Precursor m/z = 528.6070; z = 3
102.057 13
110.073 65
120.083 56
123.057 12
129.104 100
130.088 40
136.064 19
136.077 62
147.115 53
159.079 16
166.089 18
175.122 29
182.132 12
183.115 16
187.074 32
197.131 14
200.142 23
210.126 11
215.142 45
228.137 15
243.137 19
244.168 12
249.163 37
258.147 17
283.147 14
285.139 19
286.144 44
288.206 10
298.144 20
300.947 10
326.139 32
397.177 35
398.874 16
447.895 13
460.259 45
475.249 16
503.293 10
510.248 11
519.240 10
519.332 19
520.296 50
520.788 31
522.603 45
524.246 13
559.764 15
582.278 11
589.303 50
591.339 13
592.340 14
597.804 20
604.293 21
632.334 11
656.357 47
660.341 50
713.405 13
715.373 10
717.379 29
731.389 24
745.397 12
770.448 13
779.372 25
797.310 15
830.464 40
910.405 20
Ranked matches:
#1 ELFHSANEHALSTK (confidence 0.60)
Measured neutral mass: 1582.799 Da
Interpreted peaks:
mz,ion
110.07,immonium H
120.08,immonium F
130.09,y1-NH3
147.12,y1
215.14,a2
243.14,b2
522.60,precursor-H2O^3
524.25,b9-H2O^2
559.76,b10-H2O^2
597.80,y11^2
910.41,b8-H2O

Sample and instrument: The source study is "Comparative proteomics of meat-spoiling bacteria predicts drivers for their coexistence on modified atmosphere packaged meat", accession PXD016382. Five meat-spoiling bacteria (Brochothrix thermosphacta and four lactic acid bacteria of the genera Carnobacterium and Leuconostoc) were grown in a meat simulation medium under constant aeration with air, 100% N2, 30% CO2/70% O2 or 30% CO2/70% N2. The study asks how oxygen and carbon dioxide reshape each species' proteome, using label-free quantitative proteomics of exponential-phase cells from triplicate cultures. Recorded for this sample: material: bacterial cells; medium: meat simulation medium; time: exponential growth phase. Digestion protease: trypsin. The instrument was Q Exactive HF-X, and the fragmentation method was HCD.